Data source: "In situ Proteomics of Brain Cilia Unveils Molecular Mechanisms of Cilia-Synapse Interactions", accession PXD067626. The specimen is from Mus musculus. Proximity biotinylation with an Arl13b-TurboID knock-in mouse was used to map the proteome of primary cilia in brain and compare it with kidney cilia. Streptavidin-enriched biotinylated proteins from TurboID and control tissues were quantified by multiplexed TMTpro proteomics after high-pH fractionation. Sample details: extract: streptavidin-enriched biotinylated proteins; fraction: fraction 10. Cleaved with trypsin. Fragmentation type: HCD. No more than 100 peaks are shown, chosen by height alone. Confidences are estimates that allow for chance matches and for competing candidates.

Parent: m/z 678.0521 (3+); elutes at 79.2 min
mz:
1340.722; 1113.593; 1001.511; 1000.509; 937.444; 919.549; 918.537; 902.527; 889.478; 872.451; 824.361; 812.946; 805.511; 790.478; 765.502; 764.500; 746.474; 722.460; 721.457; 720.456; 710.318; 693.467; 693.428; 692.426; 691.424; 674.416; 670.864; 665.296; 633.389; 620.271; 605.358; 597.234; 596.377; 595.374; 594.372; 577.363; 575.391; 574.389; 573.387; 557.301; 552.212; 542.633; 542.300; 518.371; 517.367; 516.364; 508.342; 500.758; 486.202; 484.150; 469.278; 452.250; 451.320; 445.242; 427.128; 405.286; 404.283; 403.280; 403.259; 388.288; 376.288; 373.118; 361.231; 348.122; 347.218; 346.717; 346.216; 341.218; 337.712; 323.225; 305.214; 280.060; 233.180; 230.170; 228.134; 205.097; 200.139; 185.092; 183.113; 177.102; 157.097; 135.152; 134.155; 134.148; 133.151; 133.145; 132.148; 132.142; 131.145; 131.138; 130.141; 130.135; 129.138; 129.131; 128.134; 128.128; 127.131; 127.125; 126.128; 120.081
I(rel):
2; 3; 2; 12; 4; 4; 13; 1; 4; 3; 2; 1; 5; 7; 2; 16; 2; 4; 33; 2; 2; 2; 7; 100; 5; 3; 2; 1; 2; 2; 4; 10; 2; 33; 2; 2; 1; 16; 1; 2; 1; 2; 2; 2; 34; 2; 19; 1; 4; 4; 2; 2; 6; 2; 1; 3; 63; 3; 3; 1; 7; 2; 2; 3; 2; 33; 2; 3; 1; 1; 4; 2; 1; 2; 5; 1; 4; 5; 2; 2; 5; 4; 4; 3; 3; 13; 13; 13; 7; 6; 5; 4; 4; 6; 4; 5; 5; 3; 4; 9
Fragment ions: 451.320 y1 +K[TMTpro]; 508.342 y2 +G; 595.374 y3 +S; 692.426 y4 +P; 346.717 y4(2+); 805.511 y5 +L; 403.259 y5(2+); 404.283 b1 +[TMTpro]-V; 517.367 b2 +L; 574.389 b3 +G; 721.457 b4 +F; 872.451 b5 +C[Trioxidation]; 1000.509 b6 +Q; 1113.593 b7 +L; 1340.722 b9 +NL; 577.363 y3-18; 674.416 y4-18; 337.712 y4-18(2+); 902.527 y6-17; 376.288 a1; 157.097 internal PS-28; 177.102 internal GF-28; 185.092 internal PS; 200.139 internal LN-28; 205.097 internal GF; 228.134 internal LN; 280.060 internal C[Trioxidation]Q; 341.218 internal LNL; 427.128 internal FC[Trioxidation]Q; 469.278 internal QLNL; 484.150 internal GFC[Trioxidation]Q; 120.081 imm. F; 305.214 whole tag; 126.128 reporter; 127.125 reporter; 127.131 reporter; 128.128 reporter; 128.134 reporter; 129.131 reporter; 129.138 reporter; 130.135 reporter; 130.141 reporter; 131.138 reporter; 131.145 reporter; 132.142 reporter; 132.148 reporter; 133.145 reporter; 133.151 reporter; 134.148 reporter; 134.155 reporter; 135.152 reporter; 347.218 y4(2+) M+1; 405.286 b1 M+1; 518.371 b2 M+1; 575.391 b3 M+1; 596.377 y3 M+1; 693.428 y4 M+1; 722.460 b4 M+1; 1001.511 b6 M+1
Proposed peptide: [TMTpro]-VLGFC[Trioxidation]QLNLPSGK[TMTpro]
Certainty: fairly confident, 90%
Mass error: +1.2 ppm
Explained intensity: 81%
Bond coverage: 12 of 12
Protein: Sodium/potassium-transporting ATPase subunit alpha-2 (Atp1a2, Q6PIE5)
Protein positions: 549-561
Precursor neutral mass: 2031.134 Da
Order not fixed by the main ion series: none